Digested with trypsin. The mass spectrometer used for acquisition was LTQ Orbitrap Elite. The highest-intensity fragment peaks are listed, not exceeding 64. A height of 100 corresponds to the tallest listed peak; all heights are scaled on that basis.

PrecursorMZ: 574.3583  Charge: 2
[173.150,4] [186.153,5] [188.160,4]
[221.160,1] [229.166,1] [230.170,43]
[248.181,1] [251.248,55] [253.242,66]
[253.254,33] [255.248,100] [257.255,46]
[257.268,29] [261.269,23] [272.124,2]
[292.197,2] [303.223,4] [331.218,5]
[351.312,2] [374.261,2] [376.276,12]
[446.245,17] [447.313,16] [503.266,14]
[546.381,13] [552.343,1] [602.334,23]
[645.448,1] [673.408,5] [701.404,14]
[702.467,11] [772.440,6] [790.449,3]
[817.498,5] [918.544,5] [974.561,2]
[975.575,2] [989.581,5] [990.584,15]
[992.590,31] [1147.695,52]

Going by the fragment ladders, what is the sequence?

Precursor: m/z 574.3583; charge: 2+; neutral mass: 1146.702 Da.

y ladder (C-terminus first), start = water + proton (19.018):
y1 376.276: +357.258 = K(+229.16)
y2 447.313: +71.037 = A
y3 546.381: +99.068 = V
y4 645.448: +99.067 = V
y5 702.467: +57.019 = G
y6 817.498: +115.031 = D
MH+ - last y ion: 330.21 = T with the terminal +229.16

b ladder (N-terminus first), start = proton (1.007):
b1 331.218: +330.211 = T with the terminal +229.16
b2 446.245: +115.027 = D
b3 503.266: +57.021 = G
b4 602.334: +99.068 = V
b5 701.404: +99.070 = V
b6 772.440: +71.036 = A
Delta mass, final b ion to full peptide (MH+ minus water): 357.26 = K(+229.16)

Sequence matched: (+229.16)-TDGVVAK(+229.16) (theoretical mass 1146.701 Da).

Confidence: 99%
Marked peaks: cleaved tag = 230.170, internal-DGV = 272.124, a1 = 303.223, b1 = 331.218, y1 = 376.276, b2 = 446.245, y2 = 447.313, b3 = 503.266, y3 = 546.381, b4 = 602.334, y4 = 645.448, a5 = 673.408, b5 = 701.404, y5 = 702.467, b6 = 772.440, y6 = 817.498